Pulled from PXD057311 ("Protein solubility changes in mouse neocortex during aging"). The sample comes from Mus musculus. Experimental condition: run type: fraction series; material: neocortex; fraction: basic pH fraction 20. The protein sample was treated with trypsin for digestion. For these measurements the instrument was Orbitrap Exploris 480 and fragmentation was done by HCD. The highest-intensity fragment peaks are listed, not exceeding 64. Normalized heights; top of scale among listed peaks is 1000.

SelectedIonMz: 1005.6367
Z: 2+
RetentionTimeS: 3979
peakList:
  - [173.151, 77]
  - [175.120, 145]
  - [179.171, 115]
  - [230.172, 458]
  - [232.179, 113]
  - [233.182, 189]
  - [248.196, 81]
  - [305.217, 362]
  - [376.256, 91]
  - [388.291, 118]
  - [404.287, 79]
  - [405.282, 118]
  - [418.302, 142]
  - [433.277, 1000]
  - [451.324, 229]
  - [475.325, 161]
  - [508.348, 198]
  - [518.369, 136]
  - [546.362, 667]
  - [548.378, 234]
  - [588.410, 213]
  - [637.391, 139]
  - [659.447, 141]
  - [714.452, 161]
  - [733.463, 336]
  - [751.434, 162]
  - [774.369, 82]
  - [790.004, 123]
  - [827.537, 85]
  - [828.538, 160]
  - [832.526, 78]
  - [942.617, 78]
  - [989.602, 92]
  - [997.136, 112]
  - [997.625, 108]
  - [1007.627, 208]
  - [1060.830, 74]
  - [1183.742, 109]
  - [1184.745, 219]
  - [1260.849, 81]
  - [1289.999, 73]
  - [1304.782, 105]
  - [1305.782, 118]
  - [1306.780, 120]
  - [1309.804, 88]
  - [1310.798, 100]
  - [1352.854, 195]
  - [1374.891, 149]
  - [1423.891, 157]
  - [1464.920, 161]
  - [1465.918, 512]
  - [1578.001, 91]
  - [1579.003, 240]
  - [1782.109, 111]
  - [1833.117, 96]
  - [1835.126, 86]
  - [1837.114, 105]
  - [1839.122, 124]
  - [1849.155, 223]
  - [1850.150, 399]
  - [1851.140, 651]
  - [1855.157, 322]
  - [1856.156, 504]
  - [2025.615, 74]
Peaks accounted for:
| m/z | ion |
|---|---|
| 305.217 | whole tag |
| 405.282 | a1 |
| 433.277 | b1 |
| 451.324 | y1 |
| 508.348 | y2 |
| 518.369 | a2 |
| 546.362 | b2 |
| 637.391 | y3 |
| 714.452 | b4 |
| 751.434 | y4 |
| 827.537 | b5 |
| 828.538 | int PAIK[+304.2071]N |
| 1183.742 | y5 |
| 1464.920 | y8 |
| 1578.001 | y9 |
Suggested sequence: [+304.2071]-QLPAIK[+304.2071]NEGK[+304.2071] - firm, 99%
Chemical formula: C72[13C]21H159N17[15N]6O24 | From protein: Poly [ADP-ribose] polymerase 1 (Parp1, P11103) | Location: 198-207 | Species: Mus musculus | Residues whose order the peaks leave open: P3-A4